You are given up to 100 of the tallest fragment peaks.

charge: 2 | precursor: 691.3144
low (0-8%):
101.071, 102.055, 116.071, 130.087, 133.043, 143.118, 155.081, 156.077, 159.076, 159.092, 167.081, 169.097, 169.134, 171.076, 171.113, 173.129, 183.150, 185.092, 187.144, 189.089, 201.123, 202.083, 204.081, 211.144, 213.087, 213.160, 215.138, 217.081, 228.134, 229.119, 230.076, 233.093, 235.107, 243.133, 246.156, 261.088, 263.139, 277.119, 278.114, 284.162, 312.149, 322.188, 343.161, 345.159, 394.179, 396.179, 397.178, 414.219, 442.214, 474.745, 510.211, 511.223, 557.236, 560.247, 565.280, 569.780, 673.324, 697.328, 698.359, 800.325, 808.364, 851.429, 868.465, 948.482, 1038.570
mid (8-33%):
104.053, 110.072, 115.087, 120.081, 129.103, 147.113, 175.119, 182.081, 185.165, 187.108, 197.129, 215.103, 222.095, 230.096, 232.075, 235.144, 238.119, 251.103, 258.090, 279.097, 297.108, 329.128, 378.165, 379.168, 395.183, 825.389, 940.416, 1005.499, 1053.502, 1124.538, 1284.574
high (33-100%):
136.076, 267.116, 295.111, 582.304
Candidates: {"PC[Carbamidomethyl]AIDQDPYFR": "high, 99%"}
Formula: C61H88N16O19S
Mass error: +0.7 ppm
Taxon: Saccharomyces cerevisiae
Precursor neutral mass: 1380.614 Da
Termini: one end was not made by the enzyme
Peak identities: y4 (582.30), imm. Y (136.08), b2 (258.09), b3 (329.13), y1 (175.12), imm. F (120.08), y9 (1124.54), a2 (230.10), y7 (940.42), y6 (825.39), y8 (1053.50), y10 (1284.57), y4-17 (565.28), imm. C(cam) (133.04), internal C[Carbamidomethyl]AI (345.16), b4 (442.21), imm. Q (101.07), b5 (557.24), a4 (414.22), b7 (800.33), y2 (322.19), y5 (697.33), y6-17 (808.36)

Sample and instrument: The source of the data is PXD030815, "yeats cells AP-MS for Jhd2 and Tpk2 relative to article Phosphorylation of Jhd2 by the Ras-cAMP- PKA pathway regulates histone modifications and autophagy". The sample analysed here came from Saccharomyces cerevisiae. Yeast grown in YPD to OD600 1.0; bead-beater lysis; anti-FLAG or IgG bead pull-down of tagged bait; on-bead reduction, alkylation, trypsin digestion; C18 desalting; nanoLC (PepMap C18, 70 min gradient) on Q Exactive HF, DDA; Proteome Discoverer search with phosphosites. Sample conditions: material: affinity-purified protein complexes from cell lysate; medium: YPD rich medium; time: grown to OD600 1.0; extract: anti-FLAG or IgG bead affinity purification, on-bead trypsin digest. Protein cleavage by trypsin. Instrument: Q Exactive HF (fragmentation by HCD).